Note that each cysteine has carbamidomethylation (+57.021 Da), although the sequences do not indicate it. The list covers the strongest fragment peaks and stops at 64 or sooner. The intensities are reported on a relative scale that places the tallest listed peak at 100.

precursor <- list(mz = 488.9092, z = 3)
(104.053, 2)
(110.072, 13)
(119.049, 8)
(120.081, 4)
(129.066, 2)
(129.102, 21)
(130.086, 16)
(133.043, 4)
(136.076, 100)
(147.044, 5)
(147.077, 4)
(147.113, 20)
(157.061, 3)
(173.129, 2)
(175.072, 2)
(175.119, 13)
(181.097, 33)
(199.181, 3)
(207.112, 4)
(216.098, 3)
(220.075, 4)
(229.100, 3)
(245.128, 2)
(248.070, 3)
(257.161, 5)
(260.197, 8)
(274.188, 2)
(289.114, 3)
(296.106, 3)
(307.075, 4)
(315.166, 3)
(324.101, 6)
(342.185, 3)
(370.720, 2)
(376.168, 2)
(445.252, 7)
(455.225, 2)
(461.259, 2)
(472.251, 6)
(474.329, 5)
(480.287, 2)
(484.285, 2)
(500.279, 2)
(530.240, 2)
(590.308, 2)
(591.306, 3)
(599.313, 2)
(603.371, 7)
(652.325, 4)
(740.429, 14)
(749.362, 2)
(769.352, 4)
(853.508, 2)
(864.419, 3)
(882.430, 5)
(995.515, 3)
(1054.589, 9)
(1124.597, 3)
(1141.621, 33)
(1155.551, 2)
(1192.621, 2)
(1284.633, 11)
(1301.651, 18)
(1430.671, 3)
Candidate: YCSSNLHETLLK
P(correct): 99%
Molecular formula: C63H101N17O21S
Monoisotopic mass: 1463.7079 Da
Backbone bonds with an ion: 10 of 11
Fragment matches: 110.072 -> immonium H, 129.102 -> y1-H2O, 130.086 -> y1-NH3, 133.043 -> immonium C(cam), 136.076 -> immonium Y, 147.077 -> int(SS-CO), 147.113 -> y1, 157.061 -> int(SS-H2O), 175.072 -> int(SS), 220.075 -> int(CS-CO), 248.070 -> int(CS), 260.197 -> y2, 289.114 -> int(SSN), 296.106 -> a2, 315.166 -> int(SNL), 324.101 -> b2, 370.720 -> y6^2, 474.329 -> y4, 484.285 -> y8^2, 603.371 -> y5, 740.429 -> y6, 853.508 -> y7, 1054.589 -> y9, 1124.597 -> y10-NH3, 1141.621 -> y10, 1284.633 -> y11-NH3, 1301.651 -> y11

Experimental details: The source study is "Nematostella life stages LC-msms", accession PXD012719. This sample is of Nematostella vectensis origin. Enzyme used for proteolysis: trypsin. Mass spectrometer: Q Exactive. Fragment m/z values are singly charged equivalents where a charge could be assigned, and as recorded otherwise.